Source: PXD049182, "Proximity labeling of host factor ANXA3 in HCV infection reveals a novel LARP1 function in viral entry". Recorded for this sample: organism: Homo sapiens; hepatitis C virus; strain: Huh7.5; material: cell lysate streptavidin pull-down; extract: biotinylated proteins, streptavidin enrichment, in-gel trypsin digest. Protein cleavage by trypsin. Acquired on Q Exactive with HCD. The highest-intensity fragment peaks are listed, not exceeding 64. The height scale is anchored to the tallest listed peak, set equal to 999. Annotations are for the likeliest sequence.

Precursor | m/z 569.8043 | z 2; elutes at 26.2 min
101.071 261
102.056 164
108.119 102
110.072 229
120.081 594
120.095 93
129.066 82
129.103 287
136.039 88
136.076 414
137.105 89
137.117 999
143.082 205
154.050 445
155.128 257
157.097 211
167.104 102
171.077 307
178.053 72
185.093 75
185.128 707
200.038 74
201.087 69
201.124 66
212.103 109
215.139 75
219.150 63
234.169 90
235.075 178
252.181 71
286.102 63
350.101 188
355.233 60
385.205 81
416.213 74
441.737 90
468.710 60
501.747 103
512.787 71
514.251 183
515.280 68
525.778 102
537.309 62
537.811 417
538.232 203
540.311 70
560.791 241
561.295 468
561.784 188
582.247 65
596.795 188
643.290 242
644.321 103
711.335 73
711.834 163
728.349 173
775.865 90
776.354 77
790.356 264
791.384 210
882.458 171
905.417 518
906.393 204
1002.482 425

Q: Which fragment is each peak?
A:
- 102.06: Imm-E
- 120.08: Imm-F
- 185.13: y1
- 234.17: b2
- 416.21: y4
- 501.75: y9^2
- 515.28: y5
- 560.79: precursor-H2O^2
- 561.30: precursor-NH3^2
- 644.32: y6
- 791.38: y7
- 1002.48: y9

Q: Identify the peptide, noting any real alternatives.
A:
1. K[Label:13C(6)15N(2)]PNFEVGSSR[Label:13C(6)15N(4)]	99%